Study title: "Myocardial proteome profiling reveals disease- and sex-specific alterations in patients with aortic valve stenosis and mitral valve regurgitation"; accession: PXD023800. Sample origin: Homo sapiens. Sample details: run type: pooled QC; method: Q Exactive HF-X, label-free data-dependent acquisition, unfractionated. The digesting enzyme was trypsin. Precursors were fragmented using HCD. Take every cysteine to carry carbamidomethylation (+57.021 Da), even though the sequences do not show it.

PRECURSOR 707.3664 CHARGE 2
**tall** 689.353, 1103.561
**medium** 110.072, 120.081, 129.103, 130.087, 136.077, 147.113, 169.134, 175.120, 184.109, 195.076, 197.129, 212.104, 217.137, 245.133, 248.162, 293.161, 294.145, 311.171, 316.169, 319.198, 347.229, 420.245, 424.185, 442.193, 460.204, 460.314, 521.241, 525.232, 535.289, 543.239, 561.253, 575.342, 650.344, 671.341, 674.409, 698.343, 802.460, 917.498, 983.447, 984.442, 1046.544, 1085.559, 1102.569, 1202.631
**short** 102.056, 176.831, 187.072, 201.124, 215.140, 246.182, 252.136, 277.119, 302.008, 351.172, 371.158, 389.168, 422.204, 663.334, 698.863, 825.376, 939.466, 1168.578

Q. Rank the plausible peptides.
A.
  NPVGEDQVN(+0.98)LTVK (secure, 99%)

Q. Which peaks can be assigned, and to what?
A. 102.056 [immonium E]; 129.103 [y(1)-H2O]; 130.087 [y(1)-NH3]; 147.113 [y(1)]; 169.134 [int(PV-CO)]; 184.109 [a(2)]; 187.072 [int(GE)]; 195.076 [b(2)-NH3]; 197.129 [int(PV)]; 201.124 [int(TV)]; 212.104 [b(2)]; 215.140 [int(LT)]; 246.182 [y(2)]; 293.161 [b(3)-H2O]; 294.145 [b(3)-NH3]; 311.171 [b(3)]; 347.229 [y(3)]; 351.172 [b(4)-NH3]; 460.314 [y(4)]; 575.342 [y(5)]; 650.344 [y(12)^2]; 674.409 [y(6)]; 917.498 [y(8)]; 1046.544 [y(9)]; 1085.559 [y(10)-H2O]; 1103.561 [y(10)]; 1202.631 [y(11)]

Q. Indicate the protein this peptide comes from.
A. Myosin-binding protein C, cardiac-type (MYBPC3, Q14896), residues 755 to 767.